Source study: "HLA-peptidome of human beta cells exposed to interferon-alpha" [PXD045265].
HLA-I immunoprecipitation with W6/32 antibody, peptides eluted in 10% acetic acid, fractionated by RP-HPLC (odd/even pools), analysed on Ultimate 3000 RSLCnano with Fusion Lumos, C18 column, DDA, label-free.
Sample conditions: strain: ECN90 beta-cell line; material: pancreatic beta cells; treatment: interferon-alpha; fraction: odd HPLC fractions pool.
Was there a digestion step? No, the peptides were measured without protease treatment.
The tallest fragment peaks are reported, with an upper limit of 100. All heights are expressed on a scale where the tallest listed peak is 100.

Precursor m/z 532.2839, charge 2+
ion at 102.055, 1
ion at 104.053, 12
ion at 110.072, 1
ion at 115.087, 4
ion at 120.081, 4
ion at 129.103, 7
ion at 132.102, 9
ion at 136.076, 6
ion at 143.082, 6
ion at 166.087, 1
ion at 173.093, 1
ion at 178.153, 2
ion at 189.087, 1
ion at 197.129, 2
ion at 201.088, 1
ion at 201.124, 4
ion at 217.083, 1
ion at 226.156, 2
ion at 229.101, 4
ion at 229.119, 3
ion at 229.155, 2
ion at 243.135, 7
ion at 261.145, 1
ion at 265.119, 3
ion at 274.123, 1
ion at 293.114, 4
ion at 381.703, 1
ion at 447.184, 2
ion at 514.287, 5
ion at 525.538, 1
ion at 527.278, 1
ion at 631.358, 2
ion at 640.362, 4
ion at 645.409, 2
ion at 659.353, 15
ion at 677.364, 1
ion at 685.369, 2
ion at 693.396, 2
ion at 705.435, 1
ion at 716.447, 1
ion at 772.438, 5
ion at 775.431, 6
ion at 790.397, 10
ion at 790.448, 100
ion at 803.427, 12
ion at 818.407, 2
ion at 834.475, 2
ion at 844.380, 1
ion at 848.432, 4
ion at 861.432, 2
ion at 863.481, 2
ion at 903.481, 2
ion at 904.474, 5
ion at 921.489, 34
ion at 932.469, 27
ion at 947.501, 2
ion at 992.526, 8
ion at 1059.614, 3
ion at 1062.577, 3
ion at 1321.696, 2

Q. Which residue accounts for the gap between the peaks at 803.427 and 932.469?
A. The step is 129.042; glutamate (E) has residue mass 129.043 and matches it.

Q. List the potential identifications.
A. AAMPRIYEL
Estimated confidence: very high, 99%

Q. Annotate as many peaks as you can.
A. 132.102: y1, 261.145: y2, 693.396: y5, 790.448: y6, 921.489: y7, 992.526: y8, 143.082: b2, 274.123: b3, 527.278: b5, 640.362: b6, 803.427: b7, 932.469: b8, 243.135: y2-18, 772.438: y6-18, 903.481: y7-18, 115.087: a2, 775.431: a7, 904.474: a8, 229.101: MP internal, 265.119: YE-28 internal, 293.114: YE internal, 659.353: PRIYE internal, 102.055: E immonium, 104.053: M immonium, 136.076: Y immonium